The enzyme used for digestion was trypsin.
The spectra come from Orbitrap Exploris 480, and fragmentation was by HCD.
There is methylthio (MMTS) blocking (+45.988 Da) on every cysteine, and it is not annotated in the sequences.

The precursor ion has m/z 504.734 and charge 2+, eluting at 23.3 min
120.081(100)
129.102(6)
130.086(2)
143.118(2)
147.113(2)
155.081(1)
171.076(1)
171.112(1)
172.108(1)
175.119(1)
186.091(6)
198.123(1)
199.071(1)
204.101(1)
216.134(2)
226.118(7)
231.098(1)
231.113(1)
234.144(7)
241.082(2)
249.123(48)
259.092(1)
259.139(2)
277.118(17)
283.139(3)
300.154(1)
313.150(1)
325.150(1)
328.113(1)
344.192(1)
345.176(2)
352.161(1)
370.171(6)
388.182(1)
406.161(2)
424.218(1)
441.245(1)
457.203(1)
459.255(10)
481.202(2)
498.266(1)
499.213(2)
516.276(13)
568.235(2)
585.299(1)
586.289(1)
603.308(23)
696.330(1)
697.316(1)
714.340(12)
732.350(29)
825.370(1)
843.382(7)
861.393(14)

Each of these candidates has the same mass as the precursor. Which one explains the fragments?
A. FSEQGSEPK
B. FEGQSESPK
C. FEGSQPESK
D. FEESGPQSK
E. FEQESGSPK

(D)
Matching b and y ions: 3 for A, 4 for B, 5 for C, 9 for D and 4 for E.

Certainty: 0.99
Marked peaks:
ion	m/z
immonium F	120.081
y1-H2O	129.102
y1-NH3	130.086
y1	147.113
int GP	155.081
int PQ-CO	198.123
y2-H2O	216.134
int PQ	226.118
int EE-CO	231.098
y2	234.144
int EE-H2O	241.082
a2	249.123
int EE	259.092
b2	277.118
int GPQ	283.139
int PQS	313.150
y3-H2O	344.192
y3-NH3	345.176
int SGPQ	370.171
b3	406.161
y4-H2O	441.245
y4	459.255
y5-H2O	498.266
y5	516.276
y6-H2O	585.299
y6	603.308
y7-H2O	714.340
y7	732.350
y8-H2O	843.382
y8	861.393